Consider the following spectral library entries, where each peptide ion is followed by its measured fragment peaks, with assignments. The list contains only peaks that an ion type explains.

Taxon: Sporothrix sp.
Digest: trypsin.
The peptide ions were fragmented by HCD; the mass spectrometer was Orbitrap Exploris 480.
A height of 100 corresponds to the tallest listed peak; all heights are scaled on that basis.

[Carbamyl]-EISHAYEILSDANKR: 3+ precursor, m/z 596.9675
136.076 41 Y immonium
145.061 10 a1
173.055 24 b1
173.129 11 internal IS-CO
175.119 38 y1
183.114 7 internal IS-H2O
201.124 12 internal IS
225.099 11 internal SH
235.110 7 internal AY
296.136 8 internal SHA
345.681 17 y6++
402.224 15 y7++
488.293 34 y4
510.231 10 b4
581.265 21 b5
603.323 30 y5
673.335 13 y6-NH3
690.353 100 y6
744.327 19 b6
752.387 12 y13++
803.437 52 y7
873.373 69 b7
916.519 9 y8
986.453 24 b8
1208.636 8 y10
Confidence in the match: probable